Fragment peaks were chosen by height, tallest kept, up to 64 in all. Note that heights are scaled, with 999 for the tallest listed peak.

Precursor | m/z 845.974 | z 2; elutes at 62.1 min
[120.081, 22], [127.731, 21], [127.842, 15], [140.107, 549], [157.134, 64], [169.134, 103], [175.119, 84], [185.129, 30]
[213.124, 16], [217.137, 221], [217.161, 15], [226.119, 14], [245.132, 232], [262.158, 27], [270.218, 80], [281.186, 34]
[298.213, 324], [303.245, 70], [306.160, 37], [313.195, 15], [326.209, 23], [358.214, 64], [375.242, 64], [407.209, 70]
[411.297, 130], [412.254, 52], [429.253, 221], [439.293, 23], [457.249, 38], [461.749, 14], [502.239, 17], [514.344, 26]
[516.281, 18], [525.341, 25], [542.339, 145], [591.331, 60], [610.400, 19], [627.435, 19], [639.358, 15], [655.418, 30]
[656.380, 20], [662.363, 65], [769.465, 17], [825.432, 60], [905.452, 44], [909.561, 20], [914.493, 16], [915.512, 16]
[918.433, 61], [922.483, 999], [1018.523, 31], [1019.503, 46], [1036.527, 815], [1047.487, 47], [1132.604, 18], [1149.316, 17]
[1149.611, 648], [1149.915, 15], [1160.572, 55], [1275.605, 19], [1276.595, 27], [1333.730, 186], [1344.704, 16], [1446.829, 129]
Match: IMLK(prop)LNPYAK(prop)TMR (prob. 90%)
Mods: propionylation on K4 and propionylation on K10
Elemental formula: C77H131N19O19S2
Calculated monoisotopic mass: 1689.9310 Da
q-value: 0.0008
Observed mass: 1689.933 Da
Order taken from the database: I1-M2
Peak identities:
[120.081, 22] unassigned, [127.731, 21] unassigned, [127.842, 15] unassigned, [140.107, 549] unassigned, [157.134, 64] unassigned, [169.134, 103] unassigned, [175.119, 84] y1, [185.129, 30] unassigned
[213.124, 16] unassigned, [217.137, 221] a2, [217.161, 15] unassigned, [226.119, 14] unassigned, [245.132, 232] b2, [262.158, 27] unassigned, [270.218, 80] LK(prop)-CO internal, [281.186, 34] unassigned
[298.213, 324] LK(prop) internal, [303.245, 70] unassigned, [306.160, 37] y2, [313.195, 15] unassigned, [326.209, 23] unassigned, [358.214, 64] b3, [375.242, 64] unassigned, [407.209, 70] y3
[411.297, 130] LK(prop)L internal, [412.254, 52] K(prop)LN internal, [429.253, 221] MLK(prop) internal, [439.293, 23] unassigned, [457.249, 38] unassigned, [461.749, 14] y7++, [502.239, 17] unassigned, [514.344, 26] a4
[516.281, 18] PYAK(prop) internal, [525.341, 25] LK(prop)LN internal, [542.339, 145] b4, [591.331, 60] y4, [610.400, 19] unassigned, [627.435, 19] unassigned, [639.358, 15] unassigned, [655.418, 30] b5
[656.380, 20] unassigned, [662.363, 65] y5, [769.465, 17] b6, [825.432, 60] y6, [905.452, 44] y7-NH3, [909.561, 20] unassigned, [914.493, 16] unassigned, [915.512, 16] unassigned
[918.433, 61] unassigned, [922.483, 999] y7, [1018.523, 31] y8-H2O, [1019.503, 46] y8-NH3, [1036.527, 815] y8, [1047.487, 47] unassigned, [1132.604, 18] unassigned, [1149.316, 17] unassigned
[1149.611, 648] y9, [1149.915, 15] unassigned, [1160.572, 55] unassigned, [1275.605, 19] unassigned, [1276.595, 27] unassigned, [1333.730, 186] y10, [1344.704, 16] unassigned, [1446.829, 129] y11

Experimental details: The sample was obtained from Homo sapiens. Enzyme: trypsin. Recorded with HCD fragmentation (instrument: Q Exactive HF).